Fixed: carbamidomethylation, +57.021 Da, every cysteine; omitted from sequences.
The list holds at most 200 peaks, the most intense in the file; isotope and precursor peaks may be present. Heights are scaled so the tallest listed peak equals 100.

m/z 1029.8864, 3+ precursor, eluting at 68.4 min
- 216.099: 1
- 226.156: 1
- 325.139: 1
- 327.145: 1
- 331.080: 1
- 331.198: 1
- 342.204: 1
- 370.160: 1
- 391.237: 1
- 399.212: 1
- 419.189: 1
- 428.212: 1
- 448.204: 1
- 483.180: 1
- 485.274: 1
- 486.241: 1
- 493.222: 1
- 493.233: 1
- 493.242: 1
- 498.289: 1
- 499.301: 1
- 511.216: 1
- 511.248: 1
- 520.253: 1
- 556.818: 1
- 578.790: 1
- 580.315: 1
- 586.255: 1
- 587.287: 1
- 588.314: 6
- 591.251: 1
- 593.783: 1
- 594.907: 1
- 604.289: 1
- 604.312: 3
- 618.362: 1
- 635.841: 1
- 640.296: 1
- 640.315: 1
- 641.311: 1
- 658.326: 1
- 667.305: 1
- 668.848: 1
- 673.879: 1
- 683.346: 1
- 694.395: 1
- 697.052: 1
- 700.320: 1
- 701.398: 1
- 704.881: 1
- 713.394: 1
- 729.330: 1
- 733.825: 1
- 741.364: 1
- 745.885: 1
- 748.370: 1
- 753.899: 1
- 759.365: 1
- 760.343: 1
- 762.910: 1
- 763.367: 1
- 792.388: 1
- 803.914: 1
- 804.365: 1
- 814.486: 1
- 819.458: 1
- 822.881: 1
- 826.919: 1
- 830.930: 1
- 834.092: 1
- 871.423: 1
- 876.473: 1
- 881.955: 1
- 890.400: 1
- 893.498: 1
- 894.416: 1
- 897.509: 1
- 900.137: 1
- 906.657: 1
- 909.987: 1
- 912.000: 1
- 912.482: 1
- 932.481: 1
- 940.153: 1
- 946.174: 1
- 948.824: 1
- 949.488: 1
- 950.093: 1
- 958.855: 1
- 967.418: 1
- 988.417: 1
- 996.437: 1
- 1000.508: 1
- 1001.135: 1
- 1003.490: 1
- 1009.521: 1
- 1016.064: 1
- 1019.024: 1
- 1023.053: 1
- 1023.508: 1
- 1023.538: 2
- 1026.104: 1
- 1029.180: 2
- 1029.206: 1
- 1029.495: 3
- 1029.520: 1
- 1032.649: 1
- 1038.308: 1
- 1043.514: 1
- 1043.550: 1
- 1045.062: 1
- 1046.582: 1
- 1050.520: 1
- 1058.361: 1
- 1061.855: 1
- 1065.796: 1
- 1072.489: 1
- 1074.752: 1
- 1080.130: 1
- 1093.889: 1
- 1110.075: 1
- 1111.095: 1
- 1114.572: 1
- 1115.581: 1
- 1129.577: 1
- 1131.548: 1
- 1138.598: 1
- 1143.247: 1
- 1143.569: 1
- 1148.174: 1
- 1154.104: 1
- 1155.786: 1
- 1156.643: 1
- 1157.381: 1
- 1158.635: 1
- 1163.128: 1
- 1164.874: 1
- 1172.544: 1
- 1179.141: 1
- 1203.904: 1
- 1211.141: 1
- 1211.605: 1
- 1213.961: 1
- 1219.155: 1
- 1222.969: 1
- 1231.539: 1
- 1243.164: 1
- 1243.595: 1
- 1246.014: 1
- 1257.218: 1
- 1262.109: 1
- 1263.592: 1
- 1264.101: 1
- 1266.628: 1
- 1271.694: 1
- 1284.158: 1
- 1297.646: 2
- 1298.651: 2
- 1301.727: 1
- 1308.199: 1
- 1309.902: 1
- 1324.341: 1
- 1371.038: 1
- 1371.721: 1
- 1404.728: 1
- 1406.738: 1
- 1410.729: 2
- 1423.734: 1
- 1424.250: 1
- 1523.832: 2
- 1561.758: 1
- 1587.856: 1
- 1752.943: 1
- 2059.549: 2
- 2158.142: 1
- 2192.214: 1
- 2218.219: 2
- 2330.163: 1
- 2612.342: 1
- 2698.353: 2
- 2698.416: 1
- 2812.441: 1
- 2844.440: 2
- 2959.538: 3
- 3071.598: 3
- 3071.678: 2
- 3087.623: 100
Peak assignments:
y(2)-H2O	226.16
y(3)	391.24
b(5)-NH3	587.29
b(5)	604.31
b(12)-H2O++	640.32
y(11)++	668.85
b(7)	748.37
b(14)-NH3++	753.90
y(6)-H2O	763.37
y(14)-NH3++	830.93
b(16)++	876.47
b(17)++	912.00
b(9)	932.48
y(8)	1009.52
b(21)++	1154.10
b(12)	1297.65
b(12) 13C	1298.65
y(25)++	1406.74
b(13)	1410.73
b(14)	1523.83
b(20)	2192.21
y(25)	2812.44
b(25)	2844.44
y(26)	2959.54
parent	3087.62
Call: KFAQESGLADHIILLDAQKLDENFFPK - 90%
PTMs: none
Formula: C142H219N35O42
Calculated monoisotopic mass: 3086.6077 Da
Error: +9.6 ppm
Share of listed intensity explained: 54%
Precursor neutral mass: 3086.637 Da
Order not shown by the fragments: A3-E5, S6-G7, L8-A9, D10-I12, L15-D16, Q18-K19, E22-F24, P26-K27

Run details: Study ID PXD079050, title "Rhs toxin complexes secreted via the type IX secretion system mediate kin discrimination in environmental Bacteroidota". Origin (species): Chryseobacterium nematophagum. The sample: material: culture supernatant (secreted proteins); time: overnight culture; extract: TCA precipitation. Protein digestion was performed with trypsin. Instrument for these spectra: timsTOF HT.